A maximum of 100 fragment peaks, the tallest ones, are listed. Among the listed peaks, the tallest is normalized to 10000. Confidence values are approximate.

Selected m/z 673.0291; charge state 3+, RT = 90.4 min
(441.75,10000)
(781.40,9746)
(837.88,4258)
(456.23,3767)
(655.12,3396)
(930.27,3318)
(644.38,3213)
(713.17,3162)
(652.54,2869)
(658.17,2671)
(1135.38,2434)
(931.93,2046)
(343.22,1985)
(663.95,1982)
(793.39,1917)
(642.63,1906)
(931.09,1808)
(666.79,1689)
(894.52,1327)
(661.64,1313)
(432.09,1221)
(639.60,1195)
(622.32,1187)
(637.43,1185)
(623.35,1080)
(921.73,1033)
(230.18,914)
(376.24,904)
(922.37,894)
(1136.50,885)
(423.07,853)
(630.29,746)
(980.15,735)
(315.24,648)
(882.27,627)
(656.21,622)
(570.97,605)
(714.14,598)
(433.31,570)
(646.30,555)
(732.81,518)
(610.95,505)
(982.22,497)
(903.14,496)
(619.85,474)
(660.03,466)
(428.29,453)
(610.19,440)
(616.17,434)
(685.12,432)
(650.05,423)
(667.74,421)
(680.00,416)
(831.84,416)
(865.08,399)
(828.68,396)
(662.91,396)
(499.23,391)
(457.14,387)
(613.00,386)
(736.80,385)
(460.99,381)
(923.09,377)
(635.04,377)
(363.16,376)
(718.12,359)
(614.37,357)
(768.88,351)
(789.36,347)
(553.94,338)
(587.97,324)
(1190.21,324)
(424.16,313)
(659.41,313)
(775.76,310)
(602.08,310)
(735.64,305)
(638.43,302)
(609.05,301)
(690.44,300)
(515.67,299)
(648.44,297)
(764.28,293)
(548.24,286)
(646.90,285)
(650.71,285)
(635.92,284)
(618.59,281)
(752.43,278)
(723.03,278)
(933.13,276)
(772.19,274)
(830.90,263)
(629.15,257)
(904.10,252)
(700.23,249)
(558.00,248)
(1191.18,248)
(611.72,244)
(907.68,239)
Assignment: [TMT6plex]-LLPC[Carbamidomethyl]PPLDFFRPC[Carbamidomethyl]R (prob. 99%)
Explained intensity: 46%; Bonds covered: 8 of 13; Source protein: Nucleolar protein 6 (Nol6, Q8R5K4); Location: 262-275; Species: Mus musculus; Stretches of unproven order: P5-L7, F9-R11, P12-C13
Assignments: 315.24 a1; 343.22 b1; 428.29 a2; 432.09 y3; 441.75 y6 2+; 456.23 b2; 457.14 b2 13C; 499.23 y7 2+; 652.54 y10 2+; 713.17 b4; 714.14 b4 13C; 732.81 y11 2+; 781.40 y12 2+; 793.39 b11 2+; 837.88 y13 2+; 882.27 y6; 921.73 b13 2+; 1135.38 b8; 1136.50 b8 13C

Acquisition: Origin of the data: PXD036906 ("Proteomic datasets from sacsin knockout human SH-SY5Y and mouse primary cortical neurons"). This sample is of Mus musculus origin. Protein digestion was performed with trypsin. Which fragmentation method? CID. Fragment masses are of low resolution, good to about 0.5 m/z.